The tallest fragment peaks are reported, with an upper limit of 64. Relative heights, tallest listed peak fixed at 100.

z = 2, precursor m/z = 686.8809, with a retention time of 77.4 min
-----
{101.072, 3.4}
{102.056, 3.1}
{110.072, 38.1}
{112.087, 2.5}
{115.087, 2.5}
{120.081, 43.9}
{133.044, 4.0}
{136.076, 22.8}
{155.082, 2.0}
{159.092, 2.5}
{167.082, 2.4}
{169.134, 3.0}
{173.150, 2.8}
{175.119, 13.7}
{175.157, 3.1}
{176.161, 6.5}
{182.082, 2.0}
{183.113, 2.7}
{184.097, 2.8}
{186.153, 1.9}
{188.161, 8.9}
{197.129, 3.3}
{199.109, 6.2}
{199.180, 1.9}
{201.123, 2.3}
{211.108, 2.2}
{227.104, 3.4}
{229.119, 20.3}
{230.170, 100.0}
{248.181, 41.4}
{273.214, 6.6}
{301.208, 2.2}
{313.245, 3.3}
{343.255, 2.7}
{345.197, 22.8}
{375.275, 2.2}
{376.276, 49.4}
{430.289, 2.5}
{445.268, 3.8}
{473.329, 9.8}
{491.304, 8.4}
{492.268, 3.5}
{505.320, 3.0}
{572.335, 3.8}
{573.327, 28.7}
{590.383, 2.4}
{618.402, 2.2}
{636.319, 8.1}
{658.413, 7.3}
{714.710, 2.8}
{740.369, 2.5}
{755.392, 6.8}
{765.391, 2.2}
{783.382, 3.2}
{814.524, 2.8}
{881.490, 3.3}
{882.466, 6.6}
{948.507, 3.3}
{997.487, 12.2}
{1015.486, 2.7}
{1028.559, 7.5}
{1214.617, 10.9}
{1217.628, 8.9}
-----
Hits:
#1 [TMT6plex]-DFGSFVDK[TMT6plex] (0.98)
Mods: a TMT 6/10/11-plex tag on the N-terminus and a TMT 6/10/11-plex tag on K8
Theoretical neutral mass: 1371.7440 Da
Share of listed intensity explained: 46%
Cleavages seen: 6 of 7
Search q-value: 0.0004
Protein: Albumin (ALB, P49064)
Residues: 574-581
Taxon: Felis catus
Peptide ends: one end was not made by the enzyme
Stretches of unproven order: G3-S4
Peak assignments:
immonium F 120.081
tag ion 230.170
b1 345.197
y1 376.276
y2 491.304
b2 492.268
y3 590.383
b4 636.319
a5 755.392
b5-H2O 765.391
b5 783.382
y6 881.490
b6 882.466
b7 997.487
y7 1028.559

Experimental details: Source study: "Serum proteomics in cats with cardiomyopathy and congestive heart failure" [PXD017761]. The origin of the sample is Felis catus. Conditions of this sample: material: serum. The protease here was trypsin. The peptides were measured on Q Exactive.